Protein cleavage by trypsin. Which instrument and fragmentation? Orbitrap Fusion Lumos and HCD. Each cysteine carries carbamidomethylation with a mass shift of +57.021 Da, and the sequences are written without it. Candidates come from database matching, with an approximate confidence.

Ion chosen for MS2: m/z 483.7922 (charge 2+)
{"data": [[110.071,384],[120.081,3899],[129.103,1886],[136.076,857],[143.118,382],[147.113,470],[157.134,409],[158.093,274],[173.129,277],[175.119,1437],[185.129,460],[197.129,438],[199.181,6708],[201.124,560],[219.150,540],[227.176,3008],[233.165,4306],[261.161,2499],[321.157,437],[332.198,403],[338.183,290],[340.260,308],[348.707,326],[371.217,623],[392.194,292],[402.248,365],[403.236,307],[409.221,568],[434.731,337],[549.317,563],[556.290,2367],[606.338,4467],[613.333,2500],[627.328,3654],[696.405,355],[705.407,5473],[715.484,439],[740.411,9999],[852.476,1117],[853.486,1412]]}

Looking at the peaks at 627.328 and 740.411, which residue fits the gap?
The gap comes to 113.083. The residue that fits is leucine or isoleucine (L/I), residue mass 113.084.

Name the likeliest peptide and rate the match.
LILAFAYR [0.99]

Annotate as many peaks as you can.
ion	m/z
imm(F)	120.081
imm(Y)	136.076
internal-LA-CO	157.134
y1-NH3	158.093
y1	175.119
internal-LA	185.129
a2	199.181
b2	227.176
y2-NH3	321.157
internal-LAF	332.198
y2	338.183
b3	340.260
y3-NH3	392.194
internal-LAFA	403.236
y3	409.221
y4	556.290
y5	627.328
y6	740.411